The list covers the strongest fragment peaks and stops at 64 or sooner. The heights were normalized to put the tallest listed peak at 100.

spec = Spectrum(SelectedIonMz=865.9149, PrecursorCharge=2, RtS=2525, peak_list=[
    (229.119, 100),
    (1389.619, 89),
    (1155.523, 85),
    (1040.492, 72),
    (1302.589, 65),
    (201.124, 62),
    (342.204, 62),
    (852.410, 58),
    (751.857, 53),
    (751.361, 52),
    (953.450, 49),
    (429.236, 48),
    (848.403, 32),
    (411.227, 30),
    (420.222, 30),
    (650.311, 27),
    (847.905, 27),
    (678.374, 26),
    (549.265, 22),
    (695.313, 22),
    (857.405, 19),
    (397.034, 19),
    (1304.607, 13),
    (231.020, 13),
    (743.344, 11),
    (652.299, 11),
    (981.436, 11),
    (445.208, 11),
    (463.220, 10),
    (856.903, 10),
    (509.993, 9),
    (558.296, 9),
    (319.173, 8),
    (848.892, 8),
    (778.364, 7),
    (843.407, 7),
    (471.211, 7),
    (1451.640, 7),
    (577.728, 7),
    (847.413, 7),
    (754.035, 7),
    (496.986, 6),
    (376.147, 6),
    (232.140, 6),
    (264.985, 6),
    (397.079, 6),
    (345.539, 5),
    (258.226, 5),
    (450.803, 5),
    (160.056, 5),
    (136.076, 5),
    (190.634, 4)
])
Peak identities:
- y2 +GR, 232.140
- y3 +S, 319.173
- y4 +T, 420.222
- y5 +E, 549.265
- y6 +T, 650.311
- y7 +T, 751.361
- y8 +T, 852.410
- y9 +T, 953.450
- y10 +S, 1040.492
- y11 +D, 1155.523
- y12 +F, 1302.589
- y13 +S, 1389.619
- y13++, 695.313
- y14++ +L, 751.857
- b2 +DI, 229.119
- b3 +L, 342.204
- b4 +S, 429.236
- b7 +FDS, 778.364
- y14-NH3++, 743.344
- b4-H2O, 411.227
- b5-H2O, 558.296
- a2, 201.124
- prec-H2O++, 856.903
- prec-NH3++, 857.405
- internal LSFD, 463.220
Top candidate: DILSFDSTTTTETSGR (almost certain)
Chemical formula: C71H115N19O31
Precursor error: +8.4 ppm
Matched intensity: 79%
Backbone bonds with an ion: 13 of 15
Protein match: POC1 centriolar protein homolog B (POC1B, Q8TC44)
Protein's organism: Homo sapiens
Precursor neutral mass: 1729.815 Da
Residues the ladder does not order: D1-I2, G15-R16

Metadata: organism=Homo sapiens. The peptide ions were fragmented by HCD.